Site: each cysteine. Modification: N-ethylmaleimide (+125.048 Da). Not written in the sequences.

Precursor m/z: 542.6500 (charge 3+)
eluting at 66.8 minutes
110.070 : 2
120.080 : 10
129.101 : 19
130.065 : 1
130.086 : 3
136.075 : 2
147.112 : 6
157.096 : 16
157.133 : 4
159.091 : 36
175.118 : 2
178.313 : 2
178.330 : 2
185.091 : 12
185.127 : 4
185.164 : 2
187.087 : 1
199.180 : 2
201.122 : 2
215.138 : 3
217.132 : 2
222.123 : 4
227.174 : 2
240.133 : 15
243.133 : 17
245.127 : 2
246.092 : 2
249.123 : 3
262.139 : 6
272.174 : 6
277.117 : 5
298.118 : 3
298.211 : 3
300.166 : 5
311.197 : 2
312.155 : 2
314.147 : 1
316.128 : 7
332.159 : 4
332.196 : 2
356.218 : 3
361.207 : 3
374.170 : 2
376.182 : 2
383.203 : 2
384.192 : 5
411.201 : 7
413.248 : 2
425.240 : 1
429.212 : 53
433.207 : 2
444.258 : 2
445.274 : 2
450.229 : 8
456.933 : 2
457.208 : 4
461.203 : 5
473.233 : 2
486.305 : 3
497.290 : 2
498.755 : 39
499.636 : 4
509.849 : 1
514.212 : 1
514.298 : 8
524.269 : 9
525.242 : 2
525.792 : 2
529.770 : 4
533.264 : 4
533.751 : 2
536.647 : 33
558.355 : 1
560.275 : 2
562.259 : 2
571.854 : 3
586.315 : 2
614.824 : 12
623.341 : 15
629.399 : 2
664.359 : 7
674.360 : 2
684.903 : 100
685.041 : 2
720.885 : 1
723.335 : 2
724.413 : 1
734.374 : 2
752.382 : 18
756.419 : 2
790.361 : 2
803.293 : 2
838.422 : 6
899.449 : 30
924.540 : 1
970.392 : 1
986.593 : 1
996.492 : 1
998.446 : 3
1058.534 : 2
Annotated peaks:
147.11: y1
332.20: y4
445.27: y5
558.36: y6
629.40: y7
986.59: y10
571.85: y11++
684.90: y13++
456.93: y13+++
499.64: y14+++
129.10: y1-H2O
130.09: y1-NH3
201.12: y2-NH3
240.13: b2-H2O
312.16: b5-NH3++
525.79: b9-H2O++
536.65: parent-H2O+++
298.21: internal LAI
383.20: internal PER
120.08: immonium F
ID: EKPERPFLAILGGAK
Reliability: confident, 99%
Precursor mass error: -1.2 ppm
Intensity explained: 32%
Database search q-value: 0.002
Neutral mass: 1624.928 Da

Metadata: The study covers Yarrowia lipolytica and Rhodotorula toruloides. Sample conditions: strain: IFO0880; material: cells; method: label-free data-dependent acquisition, Orbitrap Fusion Lumos. Peptides were produced with trypsin as the protease. Acquired with HCD fragmentation.